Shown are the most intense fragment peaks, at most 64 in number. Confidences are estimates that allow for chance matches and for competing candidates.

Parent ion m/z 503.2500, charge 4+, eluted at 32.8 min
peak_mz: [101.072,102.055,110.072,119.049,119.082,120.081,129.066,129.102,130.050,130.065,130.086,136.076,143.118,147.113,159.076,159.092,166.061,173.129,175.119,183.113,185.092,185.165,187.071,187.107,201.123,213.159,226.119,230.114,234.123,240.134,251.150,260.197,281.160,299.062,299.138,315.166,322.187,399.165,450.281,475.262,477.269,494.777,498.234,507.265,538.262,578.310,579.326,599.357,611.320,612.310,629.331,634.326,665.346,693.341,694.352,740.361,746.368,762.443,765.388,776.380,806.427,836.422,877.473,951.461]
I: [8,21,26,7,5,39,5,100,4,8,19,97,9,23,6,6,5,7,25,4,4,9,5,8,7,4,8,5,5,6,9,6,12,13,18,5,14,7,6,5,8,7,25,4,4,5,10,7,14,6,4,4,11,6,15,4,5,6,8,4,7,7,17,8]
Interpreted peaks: 175.119 (y1) | 322.187 (y2) | 450.281 (y3) | 579.326 (y4) | 694.352 (y5) | 765.388 (y6) | 836.422 (y7) | 951.461 (y8) | 281.160 (y4-18^2) | 299.138 (a2) | 102.055 (E immonium) | 120.081 (F immonium) | 136.076 (Y immonium)
Assignment: YYKNKFDVDAADEKFR isolated at M+1 0.90
Formula: C92H133N23O28 | Intensity explained: 36% | Organism: Homo sapiens

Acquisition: The sample analysed here came from Homo sapiens. The sample was digested using trypsin. The experiment used HCD for fragmentation.